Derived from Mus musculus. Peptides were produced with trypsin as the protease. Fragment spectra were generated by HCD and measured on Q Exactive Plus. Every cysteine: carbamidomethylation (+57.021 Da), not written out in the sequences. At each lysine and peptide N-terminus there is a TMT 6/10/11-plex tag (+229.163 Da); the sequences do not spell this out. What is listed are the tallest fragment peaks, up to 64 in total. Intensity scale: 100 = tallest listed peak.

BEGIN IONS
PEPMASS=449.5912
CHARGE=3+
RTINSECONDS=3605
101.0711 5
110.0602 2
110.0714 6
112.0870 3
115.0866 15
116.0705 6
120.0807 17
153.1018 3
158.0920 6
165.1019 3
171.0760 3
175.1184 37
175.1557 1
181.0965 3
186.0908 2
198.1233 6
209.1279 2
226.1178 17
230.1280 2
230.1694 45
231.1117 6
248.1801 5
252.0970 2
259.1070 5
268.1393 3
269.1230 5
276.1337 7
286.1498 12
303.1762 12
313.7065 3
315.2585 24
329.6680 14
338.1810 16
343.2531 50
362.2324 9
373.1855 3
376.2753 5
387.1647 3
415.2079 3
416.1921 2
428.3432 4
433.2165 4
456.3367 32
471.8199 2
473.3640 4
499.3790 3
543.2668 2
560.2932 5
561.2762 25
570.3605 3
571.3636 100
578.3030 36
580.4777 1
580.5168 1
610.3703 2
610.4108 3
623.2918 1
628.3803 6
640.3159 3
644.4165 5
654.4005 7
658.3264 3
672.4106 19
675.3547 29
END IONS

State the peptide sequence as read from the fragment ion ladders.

With m/z 449.5912 and charge 3+, the precursor has a neutral mass of 1345.752 Da.

From the C-terminus, the y series, with water plus one proton (19.018) as its origin:
y1 175.1184: +156.1006 = R
y2 303.1762: +128.0578 = Q
y4 578.3030: +275.1268 = a mass that would fit F + Q
y5 675.3547: +97.0517 = P
Difference between MH+ and the last y ion: 671.40 = unidentified residues

b series read N-terminus first; origin at a proton (1.007):
b1 343.2531: +342.2458 = L/I with the terminal +229.16
b2 456.3367: +113.0836 = L/I
b3 571.3636: +115.0269 = D
b4 672.4106: +101.0470 = T

That gives LLDTP{275.1268}QR; these steps do not settle the rest. Any L could be I.

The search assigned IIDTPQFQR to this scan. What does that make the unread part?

275.1268 = QF (calculated 275.127)
The whole peptide comes to 1345.756 Da, against 1345.752 measured.

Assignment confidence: very high, 99%
Fragment annotation: imm. Q 101.0711 | imm. R-NH3 112.0870 | imm. F 120.0807 | y1-NH3+ 158.0920 | y1+ 175.1184 | int PQ-CO 198.1233 | int PQ 226.1178 | tag ion 230.1694 | int QF 276.1337 | y2-NH3+ 286.1498 | y2+ 303.1762 | a1+ 315.2585 | y5-NH3++ 329.6680 | y5++ 338.1810 | b1+ 343.2531 | int PQF 373.1855 | a2+ 428.3432 | y3-NH3+ 433.2165 | b2+ 456.3367 | y4-H2O+ 560.2932 | y4-NH3+ 561.2762 | b3+ 571.3636 | y4+ 578.3030 | a4+ 644.4165 | b4-H2O+ 654.4005 | y5-NH3+ 658.3264 | b4+ 672.4106 | y5+ 675.3547